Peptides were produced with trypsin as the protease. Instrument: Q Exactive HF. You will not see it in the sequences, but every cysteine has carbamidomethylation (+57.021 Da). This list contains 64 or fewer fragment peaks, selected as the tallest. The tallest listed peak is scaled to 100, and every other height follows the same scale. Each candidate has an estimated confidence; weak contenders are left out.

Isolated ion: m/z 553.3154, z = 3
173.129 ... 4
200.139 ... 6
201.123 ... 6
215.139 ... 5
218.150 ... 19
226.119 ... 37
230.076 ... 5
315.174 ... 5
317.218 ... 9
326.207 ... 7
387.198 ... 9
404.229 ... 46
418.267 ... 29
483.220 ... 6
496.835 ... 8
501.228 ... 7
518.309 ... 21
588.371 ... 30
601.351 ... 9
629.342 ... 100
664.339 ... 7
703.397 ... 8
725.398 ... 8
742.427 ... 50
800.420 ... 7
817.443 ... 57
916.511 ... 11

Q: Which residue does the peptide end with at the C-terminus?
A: K = lysine.

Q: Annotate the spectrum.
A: 218.150: y2 | 317.218: y3 | 418.267: y4 | 588.371: y6 | 703.397: y7 | 817.443: y8 | 916.511: y9 | 404.229: b4 | 629.342: b6 | 315.174: b6(2+) | 742.427: b7 | 200.139: y2-H2O | 201.123: y2-NH3 | 800.420: y8-NH3 | 725.398: b7-NH3 | 601.351: a6 | 215.139: internal IT | 226.119: internal PQ | 230.076: internal ND

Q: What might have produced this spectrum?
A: KFGAPQIVNDGITVAK
How sure: almost certain, 98%